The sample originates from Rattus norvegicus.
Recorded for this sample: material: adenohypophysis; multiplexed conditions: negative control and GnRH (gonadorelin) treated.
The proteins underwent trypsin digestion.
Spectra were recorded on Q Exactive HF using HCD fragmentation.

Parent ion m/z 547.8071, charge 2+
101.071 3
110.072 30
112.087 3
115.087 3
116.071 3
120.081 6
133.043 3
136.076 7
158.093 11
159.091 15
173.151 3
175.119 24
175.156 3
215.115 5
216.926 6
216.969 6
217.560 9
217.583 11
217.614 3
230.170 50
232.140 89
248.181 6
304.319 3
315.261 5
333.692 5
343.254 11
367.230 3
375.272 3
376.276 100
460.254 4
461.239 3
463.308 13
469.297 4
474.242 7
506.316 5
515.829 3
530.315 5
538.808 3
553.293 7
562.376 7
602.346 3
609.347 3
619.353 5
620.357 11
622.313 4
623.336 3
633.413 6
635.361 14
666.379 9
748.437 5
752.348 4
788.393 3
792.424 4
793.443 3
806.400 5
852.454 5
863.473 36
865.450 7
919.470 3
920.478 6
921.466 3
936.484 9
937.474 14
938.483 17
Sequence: [TMT6plex]-LYELDGR
How sure: firm
Monoisotopic mass: 1093.5971 Da | Error: +2.4 ppm | Intensity explained: 42% | Observed mass: 1093.600 Da | Residues the ladder does not order: none
Identified fragments: [(232.14, "y2"), (230.17, "intact tag"), (863.47, "b5"), (175.12, "y1"), (635.36, "b3"), (158.09, "y1-NH3"), (343.25, "b1"), (136.08, "immonium Y"), (920.48, "b6"), (748.44, "b4"), (315.26, "a1"), (215.12, "y2-NH3"), (506.32, "b2"), (460.25, "y4"), (752.35, "y6"), (538.81, "prec-H2O++"), (112.09, "immonium R-NH3")]